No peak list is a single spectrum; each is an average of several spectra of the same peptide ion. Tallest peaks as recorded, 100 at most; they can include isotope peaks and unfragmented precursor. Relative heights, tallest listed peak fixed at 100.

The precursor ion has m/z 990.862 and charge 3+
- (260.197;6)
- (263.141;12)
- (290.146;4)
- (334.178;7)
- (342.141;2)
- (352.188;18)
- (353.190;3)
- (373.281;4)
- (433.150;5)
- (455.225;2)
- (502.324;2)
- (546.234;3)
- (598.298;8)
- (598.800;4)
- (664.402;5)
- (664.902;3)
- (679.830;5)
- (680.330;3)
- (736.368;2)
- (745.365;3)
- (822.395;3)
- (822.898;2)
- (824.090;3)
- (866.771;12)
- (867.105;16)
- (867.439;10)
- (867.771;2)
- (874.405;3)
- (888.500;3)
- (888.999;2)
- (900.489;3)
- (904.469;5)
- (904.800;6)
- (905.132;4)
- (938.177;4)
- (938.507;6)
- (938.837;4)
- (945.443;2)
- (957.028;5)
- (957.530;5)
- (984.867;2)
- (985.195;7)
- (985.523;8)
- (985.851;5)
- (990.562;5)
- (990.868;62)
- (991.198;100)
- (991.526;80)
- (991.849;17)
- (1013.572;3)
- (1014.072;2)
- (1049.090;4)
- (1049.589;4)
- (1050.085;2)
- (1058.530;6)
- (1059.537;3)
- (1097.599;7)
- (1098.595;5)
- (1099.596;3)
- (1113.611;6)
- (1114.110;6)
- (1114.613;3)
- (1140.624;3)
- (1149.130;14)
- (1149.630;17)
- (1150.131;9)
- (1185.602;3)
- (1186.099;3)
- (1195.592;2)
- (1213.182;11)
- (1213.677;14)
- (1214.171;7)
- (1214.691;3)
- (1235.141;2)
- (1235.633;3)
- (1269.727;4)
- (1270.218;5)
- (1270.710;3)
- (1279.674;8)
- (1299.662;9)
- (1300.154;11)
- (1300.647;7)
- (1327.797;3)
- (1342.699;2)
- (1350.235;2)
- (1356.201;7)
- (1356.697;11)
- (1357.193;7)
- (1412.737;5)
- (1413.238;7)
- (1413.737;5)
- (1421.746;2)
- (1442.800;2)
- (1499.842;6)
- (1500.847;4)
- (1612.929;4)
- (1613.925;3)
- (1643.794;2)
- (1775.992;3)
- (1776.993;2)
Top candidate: SANC[Carbamidomethyl]LKAEAIHYIGDLVQRTEVELLK
Estimated probability: 99%
Modifications: carbamidomethylation on C4; Elemental formula: C130H216N36O41S; Backbone bonds with an ion: 17 of 25; Residues whose order the peaks leave open: S1-A2, N3-C4, G14-D15, L16-E21
Assignments: precursor^3+ iso1 (991.198), precursor^3+ iso2 (991.526), precursor^3+ (990.868), precursor^3+ iso3 (991.849), y20^2+ iso1 (1149.630), y20^2+ (1149.130), y21^2+ iso1 (1213.677), b23^2+ iso1 (1300.154), y21^2+ (1213.182), b24^2+ iso1 (1356.697), b23^2+ (1299.662), y20^2+ iso2 (1150.131), precursor-17^3+ iso1 (985.523), b11^2+ (598.298), b24^2+ (1356.201), b25^2+ iso1 (1413.238), y21^2+ iso2 (1214.171), b23^2+ iso2 (1300.647), b24^2+ iso2 (1357.193), internal-YIG (334.178), precursor-17^3+ (985.195), b10 (1058.530), y13 (1499.842), y19^2+ iso1 (1114.110), y2 (260.197), y19^2+ (1113.611), y24^3+ iso1 (938.507), b4 (433.150), y16^2+ (957.028), b12^2+ (679.830), b25^2+ (1412.737), b25^2+ iso2 (1413.737), y11^2+ (664.402), precursor-17^3+ iso2 (985.851), y16^2+ iso1 (957.530), y22^2+ iso1 (1270.218), y18^2+ iso1 (1049.589), y18^2+ (1049.090), y22^2+ (1269.727), y14 (1612.929), y24^3+ iso2 (938.837), y13 iso1 (1500.847), b11^2+ iso1 (598.800), y3 (373.281), y24^3+ (938.177), b7 (745.365), b12^2+ iso1 (680.330), y19^2+ iso2 (1114.613), y11^2+ iso1 (664.902), y22^2+ iso2 (1270.710), b15^2+ (822.395), b5 (546.234), b21^2+ iso1 (1186.099), b22^2+ iso1 (1235.633), b8 (874.405), y21^2+ iso3 (1214.691), y15^2+ (888.500), b10 iso1 (1059.537), y14 iso1 (1613.925), y11 (1327.797), y15 (1775.992), b21^2+ (1185.602), y17^2+ (1013.572), b15 (1643.794), b9 (945.443), b11 (1195.592), b13^2+ (736.368), y17^2+ iso1 (1014.072), y15^2+ iso1 (888.999), y4 (502.324), y18^2+ iso2 (1050.085), b15^2+ iso1 (822.898), y15 iso1 (1776.993), precursor-18^3+ (984.867), b22^2+ (1235.141)

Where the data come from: The sample originates from Escherichia coli. Acquired with HCD fragmentation.